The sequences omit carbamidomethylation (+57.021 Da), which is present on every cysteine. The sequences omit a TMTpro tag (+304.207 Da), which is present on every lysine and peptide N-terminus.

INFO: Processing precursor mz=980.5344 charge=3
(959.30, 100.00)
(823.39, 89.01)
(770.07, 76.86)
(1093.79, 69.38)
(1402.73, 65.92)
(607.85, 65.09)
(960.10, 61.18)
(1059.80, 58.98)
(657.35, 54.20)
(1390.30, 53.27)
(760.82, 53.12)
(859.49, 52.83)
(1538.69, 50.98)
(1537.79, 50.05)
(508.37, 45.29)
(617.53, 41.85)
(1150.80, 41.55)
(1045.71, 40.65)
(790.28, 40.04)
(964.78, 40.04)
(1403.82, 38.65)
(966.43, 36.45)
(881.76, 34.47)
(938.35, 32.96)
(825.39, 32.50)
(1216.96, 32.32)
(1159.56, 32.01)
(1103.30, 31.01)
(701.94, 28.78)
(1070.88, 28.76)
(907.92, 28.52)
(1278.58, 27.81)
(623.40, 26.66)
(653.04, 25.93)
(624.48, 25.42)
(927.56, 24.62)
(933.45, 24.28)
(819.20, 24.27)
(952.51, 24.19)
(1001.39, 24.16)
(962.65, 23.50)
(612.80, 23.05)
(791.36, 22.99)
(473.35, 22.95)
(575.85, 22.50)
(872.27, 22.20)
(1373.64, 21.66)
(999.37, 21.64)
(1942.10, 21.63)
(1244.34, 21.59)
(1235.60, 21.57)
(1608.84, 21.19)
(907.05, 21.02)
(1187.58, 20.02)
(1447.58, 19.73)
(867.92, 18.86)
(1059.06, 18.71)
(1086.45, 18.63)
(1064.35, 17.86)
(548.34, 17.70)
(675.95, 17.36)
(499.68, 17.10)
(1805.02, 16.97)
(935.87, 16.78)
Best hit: IQIMHAFSVAPFDQNLSIDGK, fairly high
Explained intensity: 31% | Bond coverage: 9 of 20 | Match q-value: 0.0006 | Protein match: Ubiquitin carboxyl-terminal hydrolase 48 (USP48, Q86UV5) | Protein's organism: Homo sapiens | Residues whose order the peaks leave open: I1-M4, F7-V9, P11-D13, Q14-L16, S17-I18, G20-K21
Annotated peaks:
ion	m/z
y2	508.37
y3	623.40
y5	823.39
y11	1537.79
y12	1608.84
y15	1942.10
b4	790.28
b5	927.56
b6++	499.68
b10	1402.73
b10++	701.94
b13++	881.76
b16++	1059.06
b18++	1159.56
b19++	1216.96
y15-H2O++	962.65
b4 13C	791.36
b10 13C	1403.82
y11 13C	1538.69

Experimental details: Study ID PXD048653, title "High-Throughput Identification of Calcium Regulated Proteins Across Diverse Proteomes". The sample under study is from Homo sapiens. The sample: strain: HEK293T; material: cell lysate, soluble fraction after heating; treatment: thermal gradient 42-62 °C (PISA); fraction: 3. The protein sample was treated with trypsin for digestion. Acquisition: CID on Orbitrap Eclipse. Fragment masses are of low resolution, good to about 0.5 m/z.